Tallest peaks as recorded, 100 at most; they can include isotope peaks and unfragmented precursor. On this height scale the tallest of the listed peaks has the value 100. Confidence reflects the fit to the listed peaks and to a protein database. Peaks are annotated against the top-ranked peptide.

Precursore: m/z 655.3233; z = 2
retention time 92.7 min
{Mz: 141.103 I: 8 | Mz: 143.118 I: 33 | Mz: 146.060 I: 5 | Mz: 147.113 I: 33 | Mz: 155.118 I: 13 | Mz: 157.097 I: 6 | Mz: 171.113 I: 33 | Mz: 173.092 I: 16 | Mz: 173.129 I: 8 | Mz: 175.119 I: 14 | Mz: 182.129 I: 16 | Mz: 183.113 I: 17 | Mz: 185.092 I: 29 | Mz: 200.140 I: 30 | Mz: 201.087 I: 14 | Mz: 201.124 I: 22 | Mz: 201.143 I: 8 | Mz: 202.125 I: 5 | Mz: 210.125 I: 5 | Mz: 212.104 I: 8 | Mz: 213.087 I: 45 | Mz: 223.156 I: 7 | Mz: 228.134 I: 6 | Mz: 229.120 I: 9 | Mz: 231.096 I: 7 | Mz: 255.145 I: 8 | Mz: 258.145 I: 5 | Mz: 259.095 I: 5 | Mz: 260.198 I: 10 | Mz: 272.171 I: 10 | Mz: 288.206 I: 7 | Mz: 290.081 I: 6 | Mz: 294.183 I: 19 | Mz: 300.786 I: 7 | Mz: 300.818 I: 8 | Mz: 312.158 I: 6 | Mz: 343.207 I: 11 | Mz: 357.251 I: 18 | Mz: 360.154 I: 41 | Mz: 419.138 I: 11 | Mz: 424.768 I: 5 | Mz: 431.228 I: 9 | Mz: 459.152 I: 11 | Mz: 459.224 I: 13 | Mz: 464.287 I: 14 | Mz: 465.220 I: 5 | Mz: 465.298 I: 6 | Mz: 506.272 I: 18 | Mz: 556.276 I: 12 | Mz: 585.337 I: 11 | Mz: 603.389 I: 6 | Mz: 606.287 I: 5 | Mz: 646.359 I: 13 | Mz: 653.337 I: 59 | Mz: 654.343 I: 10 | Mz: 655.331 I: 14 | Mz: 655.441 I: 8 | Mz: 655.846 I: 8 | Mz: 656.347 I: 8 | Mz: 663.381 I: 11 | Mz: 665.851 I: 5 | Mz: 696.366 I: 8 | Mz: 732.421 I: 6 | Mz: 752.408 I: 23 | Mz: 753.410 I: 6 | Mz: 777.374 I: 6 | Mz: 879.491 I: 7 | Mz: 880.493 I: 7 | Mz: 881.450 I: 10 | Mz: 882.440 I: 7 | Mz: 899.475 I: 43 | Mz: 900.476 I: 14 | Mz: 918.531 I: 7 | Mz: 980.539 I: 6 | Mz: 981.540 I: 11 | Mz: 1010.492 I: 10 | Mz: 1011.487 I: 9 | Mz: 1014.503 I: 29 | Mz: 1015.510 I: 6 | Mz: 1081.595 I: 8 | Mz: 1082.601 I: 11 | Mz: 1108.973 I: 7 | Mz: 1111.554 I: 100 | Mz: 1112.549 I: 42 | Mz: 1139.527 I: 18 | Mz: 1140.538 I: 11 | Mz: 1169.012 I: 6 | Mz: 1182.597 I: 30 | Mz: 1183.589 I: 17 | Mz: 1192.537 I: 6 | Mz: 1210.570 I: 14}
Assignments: 143.118 a2, 147.113 y1, 171.113 b2, 294.183 y2, 464.287 y4, 646.359 y6-NH3, 663.381 y6, 881.450 y7, 1010.492 y8, 1011.487 y8 13C, 1139.527 y9, 1140.538 y9 13C, 1210.570 y10
Best match: VAEEW(diox)AQGIFK (90%)
Elemental formula: C60H88N14O19; Precursor mass error: -2.3 ppm; Explained intensity: 17%; Bond coverage: 8 of 10; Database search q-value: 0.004; Protein match: Argininosuccinate lyase (Asl, P20673); Measured neutral mass: 1308.632 Da

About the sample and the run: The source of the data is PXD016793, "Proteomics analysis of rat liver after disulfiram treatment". organism=Rattus norvegicus. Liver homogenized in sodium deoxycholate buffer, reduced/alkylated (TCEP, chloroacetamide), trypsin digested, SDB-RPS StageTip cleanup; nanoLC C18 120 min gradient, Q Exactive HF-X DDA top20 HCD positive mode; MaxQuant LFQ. Experimental condition: strain: Sprague-Dawley; material: liver; treatment: none (standard diet alone); dose: 0 mg/kg body weight; medium: standard diet; time: 12 weeks. Digest: trypsin. The fragments were produced by HCD.